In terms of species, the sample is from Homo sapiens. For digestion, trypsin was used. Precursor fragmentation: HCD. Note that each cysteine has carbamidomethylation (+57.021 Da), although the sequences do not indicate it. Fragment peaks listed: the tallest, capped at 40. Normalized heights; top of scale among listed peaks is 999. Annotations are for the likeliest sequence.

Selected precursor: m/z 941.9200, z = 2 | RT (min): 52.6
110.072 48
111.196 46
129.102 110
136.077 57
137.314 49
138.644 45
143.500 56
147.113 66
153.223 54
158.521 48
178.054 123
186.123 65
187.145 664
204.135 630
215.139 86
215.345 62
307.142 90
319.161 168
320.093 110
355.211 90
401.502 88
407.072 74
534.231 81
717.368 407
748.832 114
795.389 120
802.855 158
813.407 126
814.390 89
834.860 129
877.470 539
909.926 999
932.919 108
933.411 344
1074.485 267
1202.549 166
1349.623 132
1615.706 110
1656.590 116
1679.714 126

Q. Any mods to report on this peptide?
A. Yes, this peptide carries oxidation on M5.

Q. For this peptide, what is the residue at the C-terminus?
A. K, that is, lysine.

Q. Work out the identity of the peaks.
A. y1 147.11 | y2 204.14 | y3 319.16 | y6 717.37 | y9 1074.49 | y10 1202.55 | y11 1349.62 | y12²⁺ 748.83 | y14²⁺ 834.86 | b2 215.14 | b5 534.23 | b14 1679.71 | y1-H2O 129.10 | y2-H2O 186.12 | y7-H2O 814.39 | y14-CH4SO²⁺ 802.86 | b14-CH4SO 1615.71 | a2 187.15 | prec-CH4SO²⁺ 909.93 | prec-H2O²⁺ 932.92 | prec-NH3²⁺ 933.41 | internal GDM[Oxidation] 320.09

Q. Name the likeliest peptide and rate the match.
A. TIGDM[Oxidation]FQNQDRNQDGK
Reliability: firm, 99%

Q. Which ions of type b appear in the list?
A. b2, b5 and b14.

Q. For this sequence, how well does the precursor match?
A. Taking 941.9210 as the calculated m/z, the error equals -1.1 ppm.